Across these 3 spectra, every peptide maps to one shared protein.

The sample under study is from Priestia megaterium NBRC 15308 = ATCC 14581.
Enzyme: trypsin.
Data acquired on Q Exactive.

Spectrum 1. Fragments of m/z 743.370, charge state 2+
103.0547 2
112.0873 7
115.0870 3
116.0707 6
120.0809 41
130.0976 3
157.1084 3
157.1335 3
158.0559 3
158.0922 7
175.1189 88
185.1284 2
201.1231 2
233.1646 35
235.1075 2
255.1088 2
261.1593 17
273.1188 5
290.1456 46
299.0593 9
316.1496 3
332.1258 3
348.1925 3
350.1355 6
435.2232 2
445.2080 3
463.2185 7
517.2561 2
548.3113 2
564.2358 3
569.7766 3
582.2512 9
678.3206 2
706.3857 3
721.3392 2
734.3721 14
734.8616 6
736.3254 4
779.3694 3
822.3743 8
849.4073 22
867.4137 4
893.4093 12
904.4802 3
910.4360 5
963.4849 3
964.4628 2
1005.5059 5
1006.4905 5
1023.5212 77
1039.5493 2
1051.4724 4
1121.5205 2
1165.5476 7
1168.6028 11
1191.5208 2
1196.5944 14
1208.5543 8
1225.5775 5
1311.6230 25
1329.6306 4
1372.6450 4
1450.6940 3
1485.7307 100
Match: LFSDIATRYEDR
Est. probability: 99%
Peak annotations: imm. R-NH3 (112.09), imm. F (120.08), y1-H2O+ (157.11), int(IA-CO) (157.13), y1-NH3+ (158.09), y1+ (175.12), int(IA) (185.13), a2+ (233.16), int(FS) (235.11), b2+ (261.16), y2-NH3+ (273.12), y2+ (290.15), int(SDI) (316.15), int(FSD-H2O) (332.13), b3+ (348.19), int(FSD) (350.14), a4+ (435.22), b4-H2O+ (445.21), b4+ (463.22), y4-H2O+ (564.24), y9++ (569.78), y4+ (582.25), y11-NH3++ (678.32), p-NH3++ (734.86), y6-NH3+ (822.37), y7-NH3+ (893.41), b8+ (904.48), y7+ (910.44), y8-H2O+ (1005.51), y8-NH3+ (1006.49), y8+ (1023.52), y9-NH3+ (1121.52), a10+ (1168.60), b10+ (1196.59), y10-NH3+ (1208.55), y10+ (1225.58), b11+ (1311.62), y11+ (1372.65), p+ (1485.73)

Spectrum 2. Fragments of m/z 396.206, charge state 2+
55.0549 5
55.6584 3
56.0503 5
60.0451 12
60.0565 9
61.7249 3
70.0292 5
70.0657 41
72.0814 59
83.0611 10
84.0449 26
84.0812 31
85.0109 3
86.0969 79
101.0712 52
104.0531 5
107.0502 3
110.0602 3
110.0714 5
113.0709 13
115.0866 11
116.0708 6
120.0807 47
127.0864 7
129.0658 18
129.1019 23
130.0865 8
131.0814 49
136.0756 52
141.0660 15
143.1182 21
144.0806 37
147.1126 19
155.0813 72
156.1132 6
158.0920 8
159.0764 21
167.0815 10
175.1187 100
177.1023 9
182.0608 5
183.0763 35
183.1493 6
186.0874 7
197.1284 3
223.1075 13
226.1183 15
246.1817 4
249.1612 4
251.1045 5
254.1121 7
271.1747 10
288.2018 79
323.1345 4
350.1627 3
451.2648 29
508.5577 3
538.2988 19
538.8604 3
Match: (-17.03)-QAASYIR
Est. probability: 98%
Peak annotations: imm. S (60.05), a1+ (84.04), imm. L/I (86.10), imm. Q (101.07), int(AS-CO) (131.08), imm. Y (136.08), int(AS-H2O) (141.07), a2+ (155.08), y1-NH3+ (158.09), int(AS) (159.08), y1+ (175.12), b2+ (183.08), int(SY-CO) (223.11), a3+ (226.12), int(SY) (251.10), b3+ (254.11), y2-NH3+ (271.17), y2+ (288.20), b4-H2O+ (323.13), y3+ (451.26), y4+ (538.30)

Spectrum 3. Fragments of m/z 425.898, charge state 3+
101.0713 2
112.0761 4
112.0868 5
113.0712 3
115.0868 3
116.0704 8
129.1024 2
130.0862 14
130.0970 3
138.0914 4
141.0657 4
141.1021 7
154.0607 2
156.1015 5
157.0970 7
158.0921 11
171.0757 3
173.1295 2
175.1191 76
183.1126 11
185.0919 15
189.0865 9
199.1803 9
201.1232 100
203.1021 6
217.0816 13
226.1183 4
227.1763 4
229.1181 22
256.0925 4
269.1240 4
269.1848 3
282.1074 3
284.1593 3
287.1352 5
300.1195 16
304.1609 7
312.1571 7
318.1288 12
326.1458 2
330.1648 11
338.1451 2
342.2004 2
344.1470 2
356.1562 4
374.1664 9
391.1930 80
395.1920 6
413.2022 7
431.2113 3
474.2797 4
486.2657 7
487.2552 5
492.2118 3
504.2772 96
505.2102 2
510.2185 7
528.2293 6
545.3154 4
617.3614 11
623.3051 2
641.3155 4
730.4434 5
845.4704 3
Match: DLTTDLIISER
Est. probability: 99%
Peak annotations: imm. R-NH3 (112.09), y1-NH3+ (158.09), y1+ (175.12), int(TT-H2O) (185.09), int(TD-CO) (189.09), int(LI-CO) (199.18), a2+ (201.12), int(TT) (203.10), int(TD) (217.08), int(LI) (227.18), b2+ (229.12), y2-NH3+ (287.14), int(TTD-H2O) (300.12), y2+ (304.16), b3-H2O+ (312.16), int(TTD) (318.13), b3+ (330.16), int(DLI) (342.20), y3-NH3+ (374.17), y3+ (391.19), b4-H2O+ (413.20), b4+ (431.21), y4-H2O+ (486.27), y4-NH3+ (487.26), y4+ (504.28), b5-H2O+ (528.23), y5+ (617.36), b6-H2O+ (641.32), y6+ (730.44), y7+ (845.47)

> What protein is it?
Large ribosomal subunit protein bL17 (rplQ, A0A0B6APS0).

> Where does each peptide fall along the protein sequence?
DLTTDLIISER (19-29), QAASYIR (61-67), LFSDIATRYEDR (83-94).

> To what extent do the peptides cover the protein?
A total of 30 of 120 residues (25%).